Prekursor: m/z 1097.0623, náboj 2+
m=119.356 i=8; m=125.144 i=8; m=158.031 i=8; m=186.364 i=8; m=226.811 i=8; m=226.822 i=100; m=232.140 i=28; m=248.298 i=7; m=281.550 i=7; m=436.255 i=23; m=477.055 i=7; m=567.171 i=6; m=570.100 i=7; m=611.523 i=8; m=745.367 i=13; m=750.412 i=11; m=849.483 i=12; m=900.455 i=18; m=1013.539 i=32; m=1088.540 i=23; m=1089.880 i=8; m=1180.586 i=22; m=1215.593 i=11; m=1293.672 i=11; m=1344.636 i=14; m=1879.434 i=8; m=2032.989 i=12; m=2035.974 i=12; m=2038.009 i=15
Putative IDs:
1. [+304.2071]-MLSNVESDLPNATVADGR (confidence 0.90)
Elemental formula: C85[13C]7H154N24[15N]2O33S
Mass error: +1.5 ppm
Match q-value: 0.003
Source protein: Putative Flp pilus-assembly TadG-like N-terminal domain-containing protein (Bd0148, Q6MRD9)
Position in protein: 321-338
Species: Bdellovibrio bacteriovorus
Measured neutral mass: 2192.110 Da
Peak labels: 232.140 y2; 436.255 b1; 750.412 b4; 849.483 b5; 900.455 y9; 1013.539 y10; 1088.540 precursor-NH3^2; 1180.586 b8; 1215.593 y12; 1293.672 b9; 1344.636 y13

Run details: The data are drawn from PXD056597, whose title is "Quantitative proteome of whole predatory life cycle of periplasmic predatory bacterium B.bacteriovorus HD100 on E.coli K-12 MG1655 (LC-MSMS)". The specimen is from Bdellovibrio bacteriovorus HD100. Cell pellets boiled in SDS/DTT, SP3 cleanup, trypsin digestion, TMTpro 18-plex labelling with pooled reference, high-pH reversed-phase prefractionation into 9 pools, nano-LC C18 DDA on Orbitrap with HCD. Recorded for this sample: strain: HD100 and K-12 MG1655; material: cell pellet; genotype: wild type; medium: Ca/HEPES buffer. Protease used: trypsin. Run on Orbitrap Fusion Lumos.